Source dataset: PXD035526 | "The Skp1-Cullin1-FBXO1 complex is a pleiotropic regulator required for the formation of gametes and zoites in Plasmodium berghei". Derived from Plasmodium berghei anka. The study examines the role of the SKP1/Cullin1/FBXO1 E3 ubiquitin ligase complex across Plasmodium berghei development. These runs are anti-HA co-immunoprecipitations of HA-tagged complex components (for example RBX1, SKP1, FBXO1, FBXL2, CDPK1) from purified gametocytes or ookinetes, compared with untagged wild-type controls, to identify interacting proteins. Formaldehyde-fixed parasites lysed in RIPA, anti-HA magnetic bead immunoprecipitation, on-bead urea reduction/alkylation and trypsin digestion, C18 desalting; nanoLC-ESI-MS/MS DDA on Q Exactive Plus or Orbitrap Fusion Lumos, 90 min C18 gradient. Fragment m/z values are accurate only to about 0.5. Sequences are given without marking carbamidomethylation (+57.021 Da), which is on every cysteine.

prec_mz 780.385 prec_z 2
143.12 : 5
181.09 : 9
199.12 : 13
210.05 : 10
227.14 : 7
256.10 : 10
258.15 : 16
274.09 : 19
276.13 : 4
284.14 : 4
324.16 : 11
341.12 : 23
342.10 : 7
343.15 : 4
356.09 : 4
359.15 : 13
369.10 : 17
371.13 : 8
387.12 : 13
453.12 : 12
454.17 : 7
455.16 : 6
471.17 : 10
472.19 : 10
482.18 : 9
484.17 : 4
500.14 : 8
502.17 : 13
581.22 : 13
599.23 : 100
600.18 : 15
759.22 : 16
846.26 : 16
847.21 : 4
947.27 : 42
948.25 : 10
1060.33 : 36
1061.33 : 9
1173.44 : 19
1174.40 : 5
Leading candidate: ESGLLITSCPPEEK, secure, 99%
Modifications: only the fixed ones
Calculated monoisotopic mass: 1558.7549 Da
Share of listed intensity explained: 71%
Backbone bonds with an ion: 9 of 13
Stretches of unproven order: E1-G3, P11-E12, E13-K14
Fragment annotation: b3-18 = 256.10; b3 = 274.09; y2 = 276.13; a4 = 359.15; b4-18 = 369.10; b4 = 387.12; b5-18 = 482.18; y4-18 = 484.17; b5 = 500.14; y4 = 502.17; y5-18 = 581.22; y5 = 599.23; y5 13C = 600.18; y6 = 759.22; y7 = 846.26; y7 13C = 847.21; y8 = 947.27; y8 13C = 948.25; y9 = 1060.33; y9 13C = 1061.33; y10 = 1173.44; y10 13C = 1174.40